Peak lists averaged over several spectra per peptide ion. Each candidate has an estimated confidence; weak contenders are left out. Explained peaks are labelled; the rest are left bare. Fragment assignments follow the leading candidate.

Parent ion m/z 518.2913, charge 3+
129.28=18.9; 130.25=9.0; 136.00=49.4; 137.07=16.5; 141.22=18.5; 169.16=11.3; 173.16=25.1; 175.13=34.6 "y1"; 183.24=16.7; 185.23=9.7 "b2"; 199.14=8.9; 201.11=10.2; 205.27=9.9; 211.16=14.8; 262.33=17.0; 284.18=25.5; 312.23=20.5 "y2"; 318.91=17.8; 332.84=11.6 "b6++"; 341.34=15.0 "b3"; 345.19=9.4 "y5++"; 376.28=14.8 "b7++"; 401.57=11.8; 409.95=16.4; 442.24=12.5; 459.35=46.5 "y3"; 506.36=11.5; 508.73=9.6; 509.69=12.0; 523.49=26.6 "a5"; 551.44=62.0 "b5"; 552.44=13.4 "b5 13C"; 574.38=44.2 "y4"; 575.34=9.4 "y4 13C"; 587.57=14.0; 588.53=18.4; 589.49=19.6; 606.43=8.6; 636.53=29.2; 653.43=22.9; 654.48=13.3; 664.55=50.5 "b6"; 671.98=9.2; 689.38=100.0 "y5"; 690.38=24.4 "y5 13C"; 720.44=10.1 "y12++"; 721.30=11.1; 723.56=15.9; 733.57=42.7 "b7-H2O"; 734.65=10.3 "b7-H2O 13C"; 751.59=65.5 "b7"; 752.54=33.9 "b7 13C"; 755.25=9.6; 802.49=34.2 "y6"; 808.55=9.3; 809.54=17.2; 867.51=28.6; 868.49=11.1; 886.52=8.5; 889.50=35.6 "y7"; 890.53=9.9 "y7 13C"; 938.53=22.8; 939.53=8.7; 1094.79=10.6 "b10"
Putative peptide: LARPLLSLDDFHR (confidence 0.99)
Mods: none; Monoisotopic mass: 1551.8522 Da; Intensity explained: 55%

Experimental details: Material from Zea mays was analysed. Fragment ions were generated by HCD. The fragment scans are low resolution (about ±0.5 m/z).